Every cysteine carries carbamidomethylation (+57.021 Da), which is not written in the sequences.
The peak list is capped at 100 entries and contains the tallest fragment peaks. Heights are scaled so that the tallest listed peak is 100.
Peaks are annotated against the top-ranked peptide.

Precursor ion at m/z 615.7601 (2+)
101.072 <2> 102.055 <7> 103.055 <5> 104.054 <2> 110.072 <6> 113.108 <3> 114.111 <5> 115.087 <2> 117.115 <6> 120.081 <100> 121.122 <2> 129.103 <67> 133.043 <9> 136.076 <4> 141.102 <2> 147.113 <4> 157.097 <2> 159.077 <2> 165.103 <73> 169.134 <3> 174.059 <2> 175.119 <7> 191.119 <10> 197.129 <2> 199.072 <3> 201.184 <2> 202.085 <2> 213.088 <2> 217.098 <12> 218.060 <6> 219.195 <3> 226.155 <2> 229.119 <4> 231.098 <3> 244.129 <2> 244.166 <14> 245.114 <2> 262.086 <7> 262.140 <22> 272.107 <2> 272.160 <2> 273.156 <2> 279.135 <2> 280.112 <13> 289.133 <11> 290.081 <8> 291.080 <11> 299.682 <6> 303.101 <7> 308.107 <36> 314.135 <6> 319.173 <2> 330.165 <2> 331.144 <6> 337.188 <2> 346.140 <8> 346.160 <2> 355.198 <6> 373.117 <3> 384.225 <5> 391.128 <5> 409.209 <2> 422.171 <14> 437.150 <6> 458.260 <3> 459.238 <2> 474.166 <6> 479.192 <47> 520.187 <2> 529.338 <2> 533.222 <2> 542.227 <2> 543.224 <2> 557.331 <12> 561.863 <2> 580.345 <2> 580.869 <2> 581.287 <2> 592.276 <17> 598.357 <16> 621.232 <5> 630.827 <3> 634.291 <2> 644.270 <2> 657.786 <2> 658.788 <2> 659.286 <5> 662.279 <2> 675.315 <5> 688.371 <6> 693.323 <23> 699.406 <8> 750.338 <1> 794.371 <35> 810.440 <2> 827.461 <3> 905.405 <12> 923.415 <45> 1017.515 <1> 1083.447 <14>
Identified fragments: 262.14 (y2), 422.17 (y3), 479.19 (y4), 592.28 (y5), 693.32 (y6), 794.37 (y7), 923.42 (y8), 1083.45 (y9), 542.23 (y9²⁺), 308.11 (b2), 437.15 (b3), 244.13 (y2-H2O), 245.11 (y2-NH3), 675.32 (y6-H2O), 905.41 (y8-H2O), 533.22 (y9-H2O²⁺), 520.19 (b4-H2O), 621.23 (b5-H2O), 280.11 (a2), 213.09 (internal ET-H2O), 218.06 (internal GC), 231.10 (internal ET), 262.09 (internal CE-CO), 272.16 (internal TIG), 289.13 (internal CK), 290.08 (internal CE), 331.14 (internal IGC), 373.12 (internal CET-H2O), 391.13 (internal CET), 459.24 (internal IGCK), 102.06 (immonium E), 120.08 (immonium F), 133.04 (immonium C(cam))
Best candidate: FCETTIGCKD [99%]
Modified residues: only the fixed ones
Formula: C50H79N13O19S2
Error: -0.0 ppm
Matched intensity: 54%
Bond coverage: 8 of 9
Protein: Glycerol-3-phosphate dehydrogenase [NAD(+)], cytoplasmic (GPD1, P21695)
Taxon: Homo sapiens
Further peaks fit a co-eluting peptide: KTEVVMNSQQTPVGTPK/3 at m/z 615.32, with 147.11 (y1), 244.17 (y2), 458.26 (b4), 557.33 (b5), 598.36 (y6), 688.37 (b6), 699.41 (y7), 827.46 (y8)

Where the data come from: The analysed material came from Homo sapiens. Experimental condition: material: kidney tissue; method: LC-MS/MS, Q Exactive HF. Method used for fragmentation: HCD.